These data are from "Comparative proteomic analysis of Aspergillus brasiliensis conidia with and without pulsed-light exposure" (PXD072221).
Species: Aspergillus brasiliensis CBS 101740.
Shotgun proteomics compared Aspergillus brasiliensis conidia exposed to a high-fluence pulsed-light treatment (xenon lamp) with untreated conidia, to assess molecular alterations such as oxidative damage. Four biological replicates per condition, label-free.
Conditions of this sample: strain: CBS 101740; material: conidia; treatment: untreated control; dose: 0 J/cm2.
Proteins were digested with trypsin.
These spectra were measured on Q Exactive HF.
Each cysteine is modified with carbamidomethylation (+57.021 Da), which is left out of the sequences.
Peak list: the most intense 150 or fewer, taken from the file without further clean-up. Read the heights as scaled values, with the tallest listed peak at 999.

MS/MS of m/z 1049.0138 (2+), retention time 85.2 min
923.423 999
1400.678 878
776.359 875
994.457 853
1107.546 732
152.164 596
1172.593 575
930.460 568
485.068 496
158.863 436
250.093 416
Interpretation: SGIEFVDLEIAFPDEM(ox)LR - 0.60
Observed mass: 2096.013 Da
Marked peaks: 776.359 y6; 923.423 y7; 994.457 y8; 1107.546 y9; 1172.593 y10-CH4SO